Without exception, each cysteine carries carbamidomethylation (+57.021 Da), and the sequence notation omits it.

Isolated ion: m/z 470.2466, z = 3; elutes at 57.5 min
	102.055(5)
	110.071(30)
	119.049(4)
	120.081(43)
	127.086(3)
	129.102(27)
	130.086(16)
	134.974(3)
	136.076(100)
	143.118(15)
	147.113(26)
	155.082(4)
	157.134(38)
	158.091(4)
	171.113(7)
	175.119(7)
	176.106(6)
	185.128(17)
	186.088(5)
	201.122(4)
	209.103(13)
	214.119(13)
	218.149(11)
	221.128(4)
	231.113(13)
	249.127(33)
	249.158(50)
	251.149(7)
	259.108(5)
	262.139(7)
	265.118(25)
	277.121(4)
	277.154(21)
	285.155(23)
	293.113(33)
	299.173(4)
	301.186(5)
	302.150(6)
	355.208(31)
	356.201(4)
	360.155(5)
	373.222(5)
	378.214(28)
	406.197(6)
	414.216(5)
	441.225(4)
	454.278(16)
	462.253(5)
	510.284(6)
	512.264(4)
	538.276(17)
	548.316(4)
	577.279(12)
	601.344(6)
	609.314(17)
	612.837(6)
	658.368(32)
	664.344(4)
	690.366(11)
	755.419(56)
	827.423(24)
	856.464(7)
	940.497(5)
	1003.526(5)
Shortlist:
1. IYEFTPGFVHAK, probability 99%
Mods: none; Elemental formula: C69H97N15O17; Calculated mass: 1407.7187 Da; Backbone bonds with an ion: 10 of 11; From protein: Uncharacterized protein SMU_988 (SMU_988, P34001); Location: 370-381; Neutral mass: 1407.718 Da; Order not shown by the fragments: I1-Y2
Fragment annotation:
102.055 → imm. E
110.071 → imm. H
120.081 → imm. F
127.086 → internal PG-CO
129.102 → y1-H2O
130.086 → y1-NH3
136.076 → imm. Y
147.113 → y1
155.082 → internal PG
201.122 → y2-NH3
209.103 → internal HA
218.149 → y2
249.158 → a2
265.118 → internal YE-CO
277.154 → b2
293.113 → internal YE
302.150 → internal PGF
355.208 → y3
378.214 → y7^2
406.197 → b3
441.225 → internal GFVH
454.278 → y4
538.276 → internal PGFVH
601.344 → y5
609.314 → internal PGFVHA
658.368 → y6
755.419 → y7
856.464 → y8
1003.526 → y9
Probable second peptide in the scan: LAVNAIHLDVTDK, 3+, precursor 470.26. Ions: b2 185.128, y2 262.139, y4 462.253, y5 577.279, y6 690.366, y7 827.423

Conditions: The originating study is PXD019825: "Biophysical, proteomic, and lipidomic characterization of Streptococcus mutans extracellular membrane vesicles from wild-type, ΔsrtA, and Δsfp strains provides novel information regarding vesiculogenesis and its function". The sample was prepared from Streptococcus mutans serotype C. Sample conditions: material: cytoplasmic membrane; medium: Terleckyj defined medium; genotype: srtA deletion. The peptides result from digestion with trypsin. The spectra were recorded on Q Exactive HF.